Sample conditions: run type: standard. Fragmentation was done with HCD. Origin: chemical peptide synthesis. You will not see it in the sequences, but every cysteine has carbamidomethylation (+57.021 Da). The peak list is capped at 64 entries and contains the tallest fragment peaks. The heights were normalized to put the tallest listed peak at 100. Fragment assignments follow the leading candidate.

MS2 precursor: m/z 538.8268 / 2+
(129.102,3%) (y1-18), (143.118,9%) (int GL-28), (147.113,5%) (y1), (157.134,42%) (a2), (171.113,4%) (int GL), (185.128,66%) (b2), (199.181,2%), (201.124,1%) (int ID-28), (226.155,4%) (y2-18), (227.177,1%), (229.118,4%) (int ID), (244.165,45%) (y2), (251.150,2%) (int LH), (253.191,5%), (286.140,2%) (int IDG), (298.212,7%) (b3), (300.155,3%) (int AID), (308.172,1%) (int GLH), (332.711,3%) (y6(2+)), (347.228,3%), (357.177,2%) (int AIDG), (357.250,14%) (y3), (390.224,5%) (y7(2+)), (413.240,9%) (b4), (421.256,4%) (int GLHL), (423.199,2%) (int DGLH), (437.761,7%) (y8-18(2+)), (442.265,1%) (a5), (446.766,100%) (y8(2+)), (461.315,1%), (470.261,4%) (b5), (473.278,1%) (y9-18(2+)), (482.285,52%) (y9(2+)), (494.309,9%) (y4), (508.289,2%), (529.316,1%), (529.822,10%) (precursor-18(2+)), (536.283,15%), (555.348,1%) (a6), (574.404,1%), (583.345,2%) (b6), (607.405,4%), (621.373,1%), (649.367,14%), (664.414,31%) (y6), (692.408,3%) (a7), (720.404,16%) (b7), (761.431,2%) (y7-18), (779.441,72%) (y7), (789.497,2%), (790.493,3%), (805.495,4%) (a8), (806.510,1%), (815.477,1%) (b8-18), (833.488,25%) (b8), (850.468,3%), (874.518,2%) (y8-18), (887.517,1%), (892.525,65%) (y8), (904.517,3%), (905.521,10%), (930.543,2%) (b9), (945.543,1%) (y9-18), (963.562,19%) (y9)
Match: LAIDGLHLPK, 99%
Modifications: none
Calculated monoisotopic mass: 1075.6390 Da
Error: +0.1 ppm
Intensity explained: 90%
Measured neutral mass: 1075.639 Da
Order not shown by the fragments: none